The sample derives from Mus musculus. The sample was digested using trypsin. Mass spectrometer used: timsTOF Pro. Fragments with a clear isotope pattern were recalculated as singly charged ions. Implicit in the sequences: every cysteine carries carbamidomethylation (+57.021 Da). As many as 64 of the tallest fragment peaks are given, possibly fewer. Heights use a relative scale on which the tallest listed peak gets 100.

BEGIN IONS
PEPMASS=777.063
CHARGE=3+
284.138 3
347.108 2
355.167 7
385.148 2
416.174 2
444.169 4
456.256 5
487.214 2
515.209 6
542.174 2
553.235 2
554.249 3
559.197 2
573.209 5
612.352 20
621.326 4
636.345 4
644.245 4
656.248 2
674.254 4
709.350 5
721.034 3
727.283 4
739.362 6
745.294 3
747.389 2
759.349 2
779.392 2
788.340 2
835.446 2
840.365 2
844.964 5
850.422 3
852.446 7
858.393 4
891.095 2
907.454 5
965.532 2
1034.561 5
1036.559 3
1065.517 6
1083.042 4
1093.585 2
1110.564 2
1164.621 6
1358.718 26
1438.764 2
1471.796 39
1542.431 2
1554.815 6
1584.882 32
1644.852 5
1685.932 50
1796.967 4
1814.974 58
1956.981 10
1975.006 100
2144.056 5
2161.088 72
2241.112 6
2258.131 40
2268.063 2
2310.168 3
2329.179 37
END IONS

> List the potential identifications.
{"APWCETIISAFNVLDRPSPR": "99%"}

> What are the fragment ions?
284.138 -> int(PW) | 444.169 -> int(PWC) | 456.256 -> y4 | 487.214 -> a4 | 515.209 -> b4 | 573.209 -> int(PWCE) | 612.352 -> y5 | 636.345 -> y11²⁺ | 644.245 -> b5 | 721.034 -> y18³⁺ | 727.283 -> b6-H2O | 745.294 -> b6 | 840.365 -> b7-H2O | 1036.559 -> y9-NH3 | 1358.718 -> y12 | 1471.796 -> y13 | 1584.882 -> y14 | 1685.932 -> y15 | 1796.967 -> y16-H2O | 1814.974 -> y16 | 1956.981 -> y17-H2O | 1975.006 -> y17 | 2144.056 -> y18-NH3 | 2161.088 -> y18 | 2241.112 -> y19-NH3 | 2258.131 -> y19 | 2329.179 -> prec